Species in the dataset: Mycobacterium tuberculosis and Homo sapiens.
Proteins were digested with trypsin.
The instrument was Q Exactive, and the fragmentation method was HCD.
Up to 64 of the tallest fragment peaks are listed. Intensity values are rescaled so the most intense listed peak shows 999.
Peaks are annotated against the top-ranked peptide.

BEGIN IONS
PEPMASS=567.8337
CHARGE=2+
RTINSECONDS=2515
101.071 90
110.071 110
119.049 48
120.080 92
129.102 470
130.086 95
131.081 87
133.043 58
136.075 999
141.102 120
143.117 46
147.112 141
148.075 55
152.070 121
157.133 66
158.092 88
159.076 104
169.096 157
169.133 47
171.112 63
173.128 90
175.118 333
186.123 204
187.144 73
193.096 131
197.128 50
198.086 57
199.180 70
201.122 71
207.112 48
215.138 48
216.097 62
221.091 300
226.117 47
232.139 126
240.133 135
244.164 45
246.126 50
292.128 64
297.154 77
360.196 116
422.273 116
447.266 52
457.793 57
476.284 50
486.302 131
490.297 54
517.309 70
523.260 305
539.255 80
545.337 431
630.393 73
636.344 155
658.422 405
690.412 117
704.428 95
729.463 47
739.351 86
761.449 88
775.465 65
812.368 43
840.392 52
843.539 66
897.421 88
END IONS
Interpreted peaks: {"y1 +R": 175.118, "y5": 545.337, "y6 +L": 658.422, "y7 +K[+57.0215]": 843.539, "y7²⁺": 422.273, "y8²⁺ +A": 457.793, "y9²⁺ +G": 486.302, "b2 +YG": 221.091, "b3 +A": 292.128, "y1-NH3": 158.092, "a2": 193.096, "imm. Y": 136.075}
Call: YGAK[+57.0215]LGTVIR (fairly confident)
Modified residues: carbamidomethylation on K4
Formula: C51H87N15O14
Precursor error: -2.5 ppm
Explained intensity: 39%
Backbone bonds with an ion: 6 of 9
Precursor neutral mass: 1133.653 Da
Residues whose order the peaks leave open: G6-I9